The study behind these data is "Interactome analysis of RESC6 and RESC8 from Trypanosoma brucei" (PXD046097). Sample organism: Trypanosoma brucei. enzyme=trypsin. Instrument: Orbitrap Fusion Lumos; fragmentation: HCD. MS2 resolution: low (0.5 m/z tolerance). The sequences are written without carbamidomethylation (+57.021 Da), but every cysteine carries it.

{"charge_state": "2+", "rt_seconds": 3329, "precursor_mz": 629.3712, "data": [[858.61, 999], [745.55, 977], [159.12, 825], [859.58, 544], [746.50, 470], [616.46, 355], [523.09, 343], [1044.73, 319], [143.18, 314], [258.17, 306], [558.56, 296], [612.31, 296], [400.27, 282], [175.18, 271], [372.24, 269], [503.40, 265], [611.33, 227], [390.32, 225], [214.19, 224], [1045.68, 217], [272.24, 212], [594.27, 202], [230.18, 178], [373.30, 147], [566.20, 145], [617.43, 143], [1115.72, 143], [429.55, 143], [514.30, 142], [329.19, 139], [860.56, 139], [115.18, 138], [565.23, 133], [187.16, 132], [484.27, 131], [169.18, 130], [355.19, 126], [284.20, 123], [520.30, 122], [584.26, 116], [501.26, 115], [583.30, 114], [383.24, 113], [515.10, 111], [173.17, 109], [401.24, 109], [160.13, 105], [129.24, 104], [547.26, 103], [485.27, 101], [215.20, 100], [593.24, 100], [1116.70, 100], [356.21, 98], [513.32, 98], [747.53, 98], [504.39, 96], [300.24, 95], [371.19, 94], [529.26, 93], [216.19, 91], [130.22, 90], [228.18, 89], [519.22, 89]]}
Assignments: 175.18 [y1] | 390.32 [y3] | 503.40 [y4] | 616.46 [y5] | 745.55 [y6] | 858.61 [y7] | 1044.73 [y8] | 523.09 [y8(2+)] | 1115.72 [y9] | 558.56 [y9(2+)] | 143.18 [b2] | 214.19 [b3] | 400.27 [b4] | 513.32 [b5] | 115.18 [a2] | 372.24 [a4] | 159.12 [immonium W] | 401.24 [b4 isotope] | 504.39 [y4 isotope] | 617.43 [y5 isotope] | 746.50 [y6 isotope] | 859.58 [y7 isotope] | 1045.68 [y8 isotope] | 1116.70 [y9 isotope]
Suggested sequence: AAAWIELLSKR, 99%
Modified residues: none
Molecular formula: C58H96N16O15
Mass error: +3.0 ppm
Intensity explained: 60%
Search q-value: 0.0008
Protein: Uncharacterized protein (Tb09.160.4750, Q38ET1)
Measured neutral mass: 1256.728 Da
Order not fixed by the main ion series: S9-K10